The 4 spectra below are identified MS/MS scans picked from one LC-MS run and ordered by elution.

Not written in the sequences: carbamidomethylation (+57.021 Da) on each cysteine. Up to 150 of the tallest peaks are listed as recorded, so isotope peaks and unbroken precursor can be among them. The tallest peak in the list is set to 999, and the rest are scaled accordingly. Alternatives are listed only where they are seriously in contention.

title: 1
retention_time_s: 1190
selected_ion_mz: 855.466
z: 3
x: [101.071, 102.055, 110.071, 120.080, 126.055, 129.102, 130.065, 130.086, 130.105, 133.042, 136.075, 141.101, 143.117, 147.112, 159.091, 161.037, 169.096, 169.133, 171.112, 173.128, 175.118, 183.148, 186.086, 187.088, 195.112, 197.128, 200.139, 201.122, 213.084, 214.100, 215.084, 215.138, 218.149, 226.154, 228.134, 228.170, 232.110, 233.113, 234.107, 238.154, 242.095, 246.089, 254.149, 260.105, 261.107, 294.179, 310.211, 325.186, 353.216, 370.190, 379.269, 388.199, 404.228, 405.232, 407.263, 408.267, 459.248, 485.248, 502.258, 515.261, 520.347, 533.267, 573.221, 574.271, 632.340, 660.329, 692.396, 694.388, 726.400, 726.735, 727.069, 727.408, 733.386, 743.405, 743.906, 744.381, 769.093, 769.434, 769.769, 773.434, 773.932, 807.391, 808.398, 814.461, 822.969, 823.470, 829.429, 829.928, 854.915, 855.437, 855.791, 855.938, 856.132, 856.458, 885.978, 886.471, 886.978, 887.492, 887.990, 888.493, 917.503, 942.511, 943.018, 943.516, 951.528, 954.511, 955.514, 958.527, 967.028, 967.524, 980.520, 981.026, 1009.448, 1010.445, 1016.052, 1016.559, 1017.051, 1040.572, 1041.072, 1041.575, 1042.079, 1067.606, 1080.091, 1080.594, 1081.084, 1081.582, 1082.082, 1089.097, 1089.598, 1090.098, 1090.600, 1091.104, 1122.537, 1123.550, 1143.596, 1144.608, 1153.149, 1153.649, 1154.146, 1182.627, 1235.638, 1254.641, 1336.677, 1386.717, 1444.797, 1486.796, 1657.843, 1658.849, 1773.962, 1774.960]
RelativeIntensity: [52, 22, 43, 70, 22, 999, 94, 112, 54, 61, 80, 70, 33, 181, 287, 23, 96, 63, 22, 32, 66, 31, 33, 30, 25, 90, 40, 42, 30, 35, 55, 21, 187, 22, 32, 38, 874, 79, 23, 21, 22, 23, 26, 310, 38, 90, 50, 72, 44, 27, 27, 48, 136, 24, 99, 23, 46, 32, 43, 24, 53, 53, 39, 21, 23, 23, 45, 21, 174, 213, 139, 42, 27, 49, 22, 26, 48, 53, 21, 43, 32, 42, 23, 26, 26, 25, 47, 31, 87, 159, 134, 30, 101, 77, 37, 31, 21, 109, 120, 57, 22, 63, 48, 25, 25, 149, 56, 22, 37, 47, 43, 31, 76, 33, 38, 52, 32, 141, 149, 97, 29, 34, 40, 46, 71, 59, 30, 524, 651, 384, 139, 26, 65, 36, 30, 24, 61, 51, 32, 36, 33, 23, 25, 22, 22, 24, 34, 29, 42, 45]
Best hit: CVKPPVIIGDVSRPEAITVEWAK
Reliability: confident
Intensity explained: 71%
Order not shown by the fragments: C1-V2, P5-V6, G9-D10, S12-R13, P14-E15, A16-I17
Peak identities: 102.06 E immonium, 129.10 y1-H2O, 130.09 y1-NH3, 130.11 y1-H2O 13C, 133.04 a1, 143.12 internal IG-CO, 147.11 y1, 159.09 W immonium, 169.13 internal PV-CO, 171.11 internal IG, 195.11 internal PP, 197.13 internal PV, 200.14 y2-H2O, 201.12 y2-NH3, 215.14 internal IT, 218.15 y2, 226.15 internal KP, 228.17 internal VK, 232.11 a2, 233.11 a2 13C, 242.10 b2-H2O, 260.11 b2, 261.11 b2 13C, 294.18 internal PPV, 310.21 internal PVI, 370.19 b3-H2O, 388.20 b3, 404.23 y3, 405.23 y3 13C, 407.26 internal PPVI, 408.27 internal PPVI 13C, 459.25 y8(2+), 485.25 b4, 515.26 y4-H2O, 520.35 internal PPVII, 533.27 y4, 632.34 y5, 726.40 y20(3+), 726.74 y20(3+) 13C, 727.07 y20(3+) 13C2, 727.41 y20(3+) 13C3, 733.39 y6, 743.41 y13(2+), 743.91 y13(2+) 13C, 769.09 y21(3+), 769.43 y21(3+) 13C, 769.77 y21(3+) 13C2, 829.43 y15(2+), 829.93 y15(2+) 13C, 885.98 y16(2+), 917.50 y8, 942.51 y17(2+), 943.02 y17(2+) 13C, 943.52 y17(2+) 13C2, 958.53 b18-NH3(2+), 967.03 b18(2+), 967.52 b18(2+) 13C, 1016.56 b19(2+), 1040.57 y19(2+), 1041.07 y19(2+) 13C, 1041.58 y19(2+) 13C2, 1042.08 y19(2+) 13C3, 1080.09 y20-H2O(2+), 1080.59 y20-H2O(2+) 13C, 1081.08 b20(2+), 1081.58 b20(2+) 13C, 1082.08 b20(2+) 13C2, 1089.10 y20(2+), 1089.60 y20(2+) 13C, 1090.10 y20(2+) 13C2, 1090.60 y20(2+) 13C3, 1143.60 y10, 1144.61 y10 13C, 1153.15 y21(2+), 1153.65 y21(2+) 13C, 1154.15 y21(2+) 13C2, 1386.72 y12, 1657.84 y15, 1658.85 y15 13C

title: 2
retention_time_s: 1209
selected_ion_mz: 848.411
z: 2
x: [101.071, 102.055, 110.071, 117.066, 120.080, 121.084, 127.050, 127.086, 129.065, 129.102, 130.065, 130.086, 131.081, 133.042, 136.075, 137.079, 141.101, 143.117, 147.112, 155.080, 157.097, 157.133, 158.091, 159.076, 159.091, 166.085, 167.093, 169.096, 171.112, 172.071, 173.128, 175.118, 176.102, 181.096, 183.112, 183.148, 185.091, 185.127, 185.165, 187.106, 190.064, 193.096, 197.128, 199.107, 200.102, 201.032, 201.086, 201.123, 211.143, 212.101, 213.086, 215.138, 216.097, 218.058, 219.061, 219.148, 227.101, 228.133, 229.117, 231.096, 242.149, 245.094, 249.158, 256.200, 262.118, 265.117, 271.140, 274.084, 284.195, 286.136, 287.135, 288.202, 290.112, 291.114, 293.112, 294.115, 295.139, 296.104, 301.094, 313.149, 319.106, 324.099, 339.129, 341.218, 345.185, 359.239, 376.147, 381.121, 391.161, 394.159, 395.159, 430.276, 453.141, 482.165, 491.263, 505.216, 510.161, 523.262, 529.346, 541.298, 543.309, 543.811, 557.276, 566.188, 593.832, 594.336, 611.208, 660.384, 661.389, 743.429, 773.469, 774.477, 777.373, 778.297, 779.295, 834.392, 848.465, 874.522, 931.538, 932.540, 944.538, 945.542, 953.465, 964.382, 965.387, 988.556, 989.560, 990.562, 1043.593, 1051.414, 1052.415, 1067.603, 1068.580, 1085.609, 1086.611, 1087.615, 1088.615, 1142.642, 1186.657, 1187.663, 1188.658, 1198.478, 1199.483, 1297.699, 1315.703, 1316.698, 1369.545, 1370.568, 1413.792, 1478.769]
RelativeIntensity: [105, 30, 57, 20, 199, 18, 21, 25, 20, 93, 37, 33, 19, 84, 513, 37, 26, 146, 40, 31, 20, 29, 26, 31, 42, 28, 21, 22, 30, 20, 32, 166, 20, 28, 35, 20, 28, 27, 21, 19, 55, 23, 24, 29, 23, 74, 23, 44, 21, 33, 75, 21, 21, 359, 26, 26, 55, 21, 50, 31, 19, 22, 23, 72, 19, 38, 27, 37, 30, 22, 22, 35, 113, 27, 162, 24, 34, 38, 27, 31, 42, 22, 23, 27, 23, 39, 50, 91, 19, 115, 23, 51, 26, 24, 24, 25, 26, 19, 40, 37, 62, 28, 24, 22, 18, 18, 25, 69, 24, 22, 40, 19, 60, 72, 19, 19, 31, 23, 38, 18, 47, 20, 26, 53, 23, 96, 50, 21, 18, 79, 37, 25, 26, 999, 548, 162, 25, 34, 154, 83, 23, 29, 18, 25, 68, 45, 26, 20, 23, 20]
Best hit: GCYETPGGTIMVAALR
Reliability: confident
Intensity explained: 66%
Order not shown by the fragments: G1-C2
Peak identities: 102.06 E immonium, 127.09 internal PG-CO, 131.08 internal GT-CO, 133.04 C(cam) immonium, 136.08 Y immonium, 137.08 Y immonium 13C, 143.12 internal VA-CO, 155.08 internal PG, 157.13 internal AL-CO, 158.09 y1-NH3, 159.08 internal GT, 171.11 internal VA, 175.12 y1, 181.10 internal TP-H2O, 185.13 internal AL, 190.06 a2, 197.13 internal TI-H2O, 199.11 internal TP, 212.10 internal PGG, 213.09 internal ET-H2O, 215.14 internal TI, 216.10 internal GGT, 218.06 b2, 219.06 b2 13C, 231.10 internal ET, 242.15 internal VAA, 265.12 internal YE-CO, 288.20 y2, 293.11 internal YE, 294.12 internal YE 13C, 296.10 internal CY-CO, 313.15 internal TPGG, 324.10 internal CY, 359.24 y3, 376.15 internal YET-H2O, 381.12 b3, 394.16 internal YET, 395.16 internal YET 13C, 430.28 y4, 453.14 internal CYE, 510.16 b4, 529.35 y5, 543.31 y11(2+), 543.81 y11(2+) 13C, 557.28 internal PGGTIM, 593.83 y12(2+), 594.34 y12(2+) 13C, 611.21 b5, 660.38 y6, 661.39 y6 13C, 773.47 y7, 774.48 y7 13C, 874.52 y8, 931.54 y9, 932.54 y9 13C, 988.56 y10, 989.56 y10 13C, 990.56 y10 13C2, 1067.60 y11-H2O, 1068.58 y11-NH3, 1085.61 y11, 1086.61 y11 13C, 1087.62 y11 13C2, 1088.62 y11 13C3, 1186.66 y12, 1187.66 y12 13C, 1188.66 y12 13C2, 1297.70 y13-H2O, 1315.70 y13, 1316.70 y13 13C, 1478.77 y14

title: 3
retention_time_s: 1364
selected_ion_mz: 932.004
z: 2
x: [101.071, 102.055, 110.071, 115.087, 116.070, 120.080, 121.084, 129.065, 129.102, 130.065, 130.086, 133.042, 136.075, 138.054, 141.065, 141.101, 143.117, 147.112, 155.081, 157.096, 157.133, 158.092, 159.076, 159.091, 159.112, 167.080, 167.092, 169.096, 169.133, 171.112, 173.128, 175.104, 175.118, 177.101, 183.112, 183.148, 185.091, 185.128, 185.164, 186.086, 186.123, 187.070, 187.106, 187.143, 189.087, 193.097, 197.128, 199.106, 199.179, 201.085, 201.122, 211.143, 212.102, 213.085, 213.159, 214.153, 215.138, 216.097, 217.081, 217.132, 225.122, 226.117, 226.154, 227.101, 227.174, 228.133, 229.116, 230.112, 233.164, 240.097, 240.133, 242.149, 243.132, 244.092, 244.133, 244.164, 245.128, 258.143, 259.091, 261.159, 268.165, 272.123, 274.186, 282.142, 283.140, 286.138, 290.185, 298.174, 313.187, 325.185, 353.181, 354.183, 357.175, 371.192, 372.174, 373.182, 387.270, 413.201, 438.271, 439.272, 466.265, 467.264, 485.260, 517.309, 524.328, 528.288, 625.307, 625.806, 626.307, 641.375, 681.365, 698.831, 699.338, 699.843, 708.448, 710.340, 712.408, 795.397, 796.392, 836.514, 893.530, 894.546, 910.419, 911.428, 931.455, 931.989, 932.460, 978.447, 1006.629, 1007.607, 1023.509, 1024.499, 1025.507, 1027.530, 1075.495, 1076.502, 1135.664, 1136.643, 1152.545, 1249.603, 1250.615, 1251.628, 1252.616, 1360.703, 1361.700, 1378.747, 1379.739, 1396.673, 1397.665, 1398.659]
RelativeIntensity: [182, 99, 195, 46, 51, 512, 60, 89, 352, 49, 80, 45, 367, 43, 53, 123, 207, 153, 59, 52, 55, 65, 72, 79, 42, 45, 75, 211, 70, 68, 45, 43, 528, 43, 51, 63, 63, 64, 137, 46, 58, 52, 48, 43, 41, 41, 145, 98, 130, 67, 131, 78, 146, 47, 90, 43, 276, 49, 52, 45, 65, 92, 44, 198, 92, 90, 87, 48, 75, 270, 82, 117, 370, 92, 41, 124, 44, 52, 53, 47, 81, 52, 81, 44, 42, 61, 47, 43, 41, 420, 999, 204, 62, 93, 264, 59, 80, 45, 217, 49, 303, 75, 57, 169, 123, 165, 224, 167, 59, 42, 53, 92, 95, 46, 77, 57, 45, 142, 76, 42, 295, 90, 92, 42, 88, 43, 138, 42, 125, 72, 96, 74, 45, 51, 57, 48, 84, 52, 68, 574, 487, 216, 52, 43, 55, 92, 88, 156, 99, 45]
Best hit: LEELQDELGQALHIVR
Reliability: confident
Intensity explained: 29%
Order not shown by the fragments: L1-E2, Q5-D6, A11-L12
Peak identities: 101.07 Q immonium, 102.06 E immonium, 110.07 H immonium, 158.09 y1-NH3, 175.12 y1, 215.14 a2, 225.12 b2-H2O, 243.13 b2, 244.13 b2 13C, 274.19 y2, 313.19 internal QAL, 353.18 internal ELQ-H2O, 354.18 internal ELQ-H2O 13C, 357.18 internal LQD, 371.19 internal ELQ, 372.17 b3, 387.27 y3, 485.26 b4, 524.33 y4, 681.37 y12-NH3(2+), 708.45 y6, 710.34 b6-H2O, 795.40 b14(2+), 836.51 y7, 893.53 y8, 1006.63 y9, 1135.66 y10, 1361.70 y12-NH3, 1378.75 y12, 1379.74 y12 13C

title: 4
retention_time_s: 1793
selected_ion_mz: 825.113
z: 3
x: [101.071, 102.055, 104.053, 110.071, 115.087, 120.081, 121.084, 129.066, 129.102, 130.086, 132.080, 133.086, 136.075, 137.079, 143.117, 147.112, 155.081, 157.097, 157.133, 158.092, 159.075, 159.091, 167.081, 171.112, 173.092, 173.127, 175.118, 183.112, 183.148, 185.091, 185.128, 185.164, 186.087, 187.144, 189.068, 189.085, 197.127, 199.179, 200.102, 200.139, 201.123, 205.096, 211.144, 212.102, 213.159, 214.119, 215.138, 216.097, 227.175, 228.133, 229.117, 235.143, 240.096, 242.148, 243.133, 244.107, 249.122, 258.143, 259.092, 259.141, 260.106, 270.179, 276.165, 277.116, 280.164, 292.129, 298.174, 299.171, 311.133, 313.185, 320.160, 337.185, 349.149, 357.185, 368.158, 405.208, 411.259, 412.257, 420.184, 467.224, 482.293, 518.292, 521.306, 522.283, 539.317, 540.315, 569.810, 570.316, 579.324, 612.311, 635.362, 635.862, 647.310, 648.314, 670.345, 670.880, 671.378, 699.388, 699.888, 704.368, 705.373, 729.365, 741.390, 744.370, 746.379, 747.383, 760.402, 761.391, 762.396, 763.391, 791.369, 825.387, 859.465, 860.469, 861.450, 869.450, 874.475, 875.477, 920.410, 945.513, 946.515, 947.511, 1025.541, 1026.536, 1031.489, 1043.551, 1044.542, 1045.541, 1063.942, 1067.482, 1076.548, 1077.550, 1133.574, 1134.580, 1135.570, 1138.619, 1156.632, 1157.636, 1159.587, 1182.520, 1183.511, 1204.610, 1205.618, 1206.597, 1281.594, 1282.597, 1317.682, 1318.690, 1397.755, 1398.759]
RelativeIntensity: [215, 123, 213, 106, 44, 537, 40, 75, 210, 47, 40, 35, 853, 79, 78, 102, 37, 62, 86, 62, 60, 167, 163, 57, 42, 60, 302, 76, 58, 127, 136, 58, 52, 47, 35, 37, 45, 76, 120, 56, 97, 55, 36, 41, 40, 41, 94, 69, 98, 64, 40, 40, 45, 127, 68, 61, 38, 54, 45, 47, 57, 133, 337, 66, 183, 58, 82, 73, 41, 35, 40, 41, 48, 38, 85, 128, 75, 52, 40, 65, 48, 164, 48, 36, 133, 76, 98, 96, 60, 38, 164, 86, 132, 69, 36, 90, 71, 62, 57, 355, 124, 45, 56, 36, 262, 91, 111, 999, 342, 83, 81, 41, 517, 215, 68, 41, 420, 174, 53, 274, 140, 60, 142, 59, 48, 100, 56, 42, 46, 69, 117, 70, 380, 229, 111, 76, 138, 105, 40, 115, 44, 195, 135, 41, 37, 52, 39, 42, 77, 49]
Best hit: VGYQAQVIPSILAGMALGWIETR
Reliability: confident
Intensity explained: 72%
Order not shown by the fragments: V1-G2, Q4-Q6, P9-S10
Peak identities: 101.07 Q immonium, 102.06 E immonium, 104.05 M immonium, 129.07 internal AG, 129.10 a2, 136.08 Y immonium, 137.08 Y immonium 13C, 143.12 internal LG-CO, 157.10 b2, 157.13 internal LA-CO, 158.09 y1-NH3, 159.09 W immonium, 167.08 internal PS-H2O, 171.11 internal LG, 173.13 internal SI-CO, 175.12 y1, 183.11 internal SI-H2O, 183.15 internal IP-CO, 185.09 internal PS, 185.13 internal LA, 185.16 internal VI-CO, 189.07 internal GM, 199.18 internal IL-CO, 200.10 internal QA, 200.14 internal QV-CO, 201.12 internal SI, 211.14 internal IP, 213.16 internal VI, 215.14 internal IE-CO, 227.18 internal IL, 228.13 internal QV, 242.15 internal LAG, 243.13 internal IE, 244.11 internal GW, 259.14 y2-NH3, 260.11 internal AGM, 276.17 y2, 280.16 internal IPS-H2O, 292.13 internal YQ, 298.17 internal IPS, 299.17 internal AQV, 320.16 b3, 349.15 internal GYQ, 405.21 y3, 411.26 internal IPSI, 412.26 internal AQVI, 420.18 internal GYQA, 482.29 internal PSILA, 518.29 y4, 539.32 internal PSILAG, 647.31 b6, 648.31 b6 13C, 704.37 y5, 705.37 y5 13C, 744.37 y6-NH3, 746.38 b7, 747.38 b7 13C, 761.39 y6, 762.40 y6 13C, 859.47 b8, 860.47 b8 13C, 874.48 y7, 875.48 y7 13C, 945.51 y8, 946.52 y8 13C, 947.51 y8 13C2, 1025.54 b10-H2O, 1026.54 b10-H2O 13C, 1043.55 b10, 1076.55 y9, 1077.55 y9 13C, 1133.57 y10, 1134.58 y10 13C, 1138.62 b11-H2O, 1156.63 b11, 1157.64 b11 13C, 1204.61 y11, 1205.62 y11 13C, 1317.68 y12, 1318.69 y12 13C

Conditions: Digestion protease: trypsin. Data were collected with HCD fragmentation on Q Exactive HF.